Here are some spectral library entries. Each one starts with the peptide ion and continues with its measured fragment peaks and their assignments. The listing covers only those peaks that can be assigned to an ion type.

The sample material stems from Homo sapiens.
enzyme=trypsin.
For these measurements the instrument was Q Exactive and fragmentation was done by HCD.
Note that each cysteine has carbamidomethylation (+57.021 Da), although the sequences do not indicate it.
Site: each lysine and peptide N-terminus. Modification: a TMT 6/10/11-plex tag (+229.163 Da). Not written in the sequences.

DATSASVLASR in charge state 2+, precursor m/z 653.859
158.092 21 y_1-NH3
175.119 55 y_1
230.170 100 tag ion
245.123 21 y_2-NH3
316.160 16 y_3-NH3
333.187 14 y_3
345.196 71 b_1
388.238 16 a_2
416.233 54 b_2
429.247 5 y_4-NH3
489.287 5 a_3
517.279 7 b_3
604.310 15 b_4
632.369 6 y_6
644.853 34 prec-H2O(2+)
675.347 24 b_5
744.370 45 b_6-H2O
762.382 59 b_6
790.439 9 y_8
843.439 24 b_7-H2O
861.453 32 b_7
891.488 21 y_9
962.525 51 y_10
974.532 23 b_8
Estimated probability: 0.99

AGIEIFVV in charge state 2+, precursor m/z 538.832
120.081 41 immonium F
217.155 6 y_2
230.170 5 tag ion
273.213 1 a_1
301.207 4 b_1
358.229 10 b_2
443.318 9 a_3
471.313 16 b_3
572.362 12 a_4
600.356 100 b_4
685.445 12 a_5
713.440 44 b_5
832.514 6 a_6
860.510 12 b_6
Estimated probability: 0.99

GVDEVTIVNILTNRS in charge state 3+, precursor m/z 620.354
187.144 13 int TI-CO
200.140 15 int NI-CO
214.119 13 int VN
215.140 9 int TI
228.134 12 int NI
229.119 4 int EV
230.171 41 tag ion
245.125 4 y_2-NH3
262.152 4 y_2
287.192 5 b_1
327.203 10 int IVN
359.168 4 y_3-NH3
376.195 8 y_3
386.261 12 b_2
477.243 38 y_4
501.288 48 b_3
590.327 48 y_5
602.336 19 a_4
630.331 100 b_4
701.405 14 a_5
703.409 20 y_6
729.401 39 b_5
802.454 9 a_6
812.437 80 b_6-H2O
817.454 39 y_7
830.446 52 b_6
899.496 8 y_8-NH3
915.532 3 a_7
916.523 22 y_8
925.525 12 b_7-H2O
943.535 14 b_7
1029.608 8 y_9
1042.599 3 b_8
Estimated probability: 0.99

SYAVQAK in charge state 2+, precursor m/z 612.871
136.076 5 immonium Y
230.170 100 tag ion
289.207 13 a_1
317.203 18 b_1
376.276 41 y_1
447.314 36 y_2
452.270 12 a_2
480.265 32 b_2
523.310 5 a_3
551.302 54 b_3
558.344 9 y_3-NH3
575.372 32 y_3
622.376 4 a_4
650.371 31 b_4
674.440 15 y_4
745.476 13 y_5
760.416 3 b_5-H2O
778.428 31 b_5
849.466 13 b_6
908.538 9 y_6
Estimated probability: 0.99

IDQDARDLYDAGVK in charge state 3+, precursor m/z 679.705
136.076 18 immonium Y
230.170 100 tag ion
315.260 16 a_1
343.254 17 b_1
376.275 49 y_1
458.280 27 b_2
475.344 5 y_2
522.269 10 b_7(2+)
532.365 13 y_3
586.340 10 b_3
603.404 40 y_4
651.334 15 b_9-H2O(2+)
668.874 45 y_10(2+)
701.365 56 b_4
717.856 27 b_10(2+)
718.430 11 y_5
772.407 5 b_5
790.411 6 y_12(2+)
881.495 5 y_6
994.568 4 y_7
1026.504 7 b_7-NH3
1109.605 4 y_8
Estimated probability: 0.99